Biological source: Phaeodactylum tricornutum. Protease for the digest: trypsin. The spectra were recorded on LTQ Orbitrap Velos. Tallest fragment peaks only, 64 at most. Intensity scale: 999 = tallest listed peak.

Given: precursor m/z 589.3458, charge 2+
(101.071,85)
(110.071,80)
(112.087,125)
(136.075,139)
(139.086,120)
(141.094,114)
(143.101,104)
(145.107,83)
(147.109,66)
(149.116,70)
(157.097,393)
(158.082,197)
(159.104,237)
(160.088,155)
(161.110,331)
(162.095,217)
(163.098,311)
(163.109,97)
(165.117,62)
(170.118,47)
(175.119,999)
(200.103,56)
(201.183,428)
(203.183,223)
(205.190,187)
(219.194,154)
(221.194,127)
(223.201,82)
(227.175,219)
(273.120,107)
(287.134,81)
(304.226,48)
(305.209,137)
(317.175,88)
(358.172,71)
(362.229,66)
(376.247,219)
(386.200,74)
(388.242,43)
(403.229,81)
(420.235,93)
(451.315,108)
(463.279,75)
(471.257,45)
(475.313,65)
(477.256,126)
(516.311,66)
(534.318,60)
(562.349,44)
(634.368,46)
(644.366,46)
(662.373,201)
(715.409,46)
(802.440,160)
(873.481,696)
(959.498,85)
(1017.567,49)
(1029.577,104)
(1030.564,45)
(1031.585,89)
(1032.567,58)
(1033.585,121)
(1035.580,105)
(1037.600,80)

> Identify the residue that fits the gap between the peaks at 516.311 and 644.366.
The match is glutamine (Q): gap 128.055, residue mass 128.059.

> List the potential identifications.
[iTRAQ8plex]-ASAQILDR [0.99]

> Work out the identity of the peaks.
[(101.071, "imm(Q)"), (112.087, "imm(R-NH3)"), (175.119, "y_1"), (273.120, "y_2-NH3"), (287.134, "internal SAQ"), (305.209, "cleaved tag"), (376.247, "b_1"), (386.200, "y_3-NH3"), (403.229, "y_3"), (463.279, "b_2"), (516.311, "y_4"), (534.318, "b_3"), (644.366, "y_5"), (662.373, "b_4"), (715.409, "y_6"), (802.440, "y_7")]

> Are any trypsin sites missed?
No site was missed.

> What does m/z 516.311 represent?
The m/z 516.311 peak is y_4, meaning the last 4 residues (ILDR), charge 1+.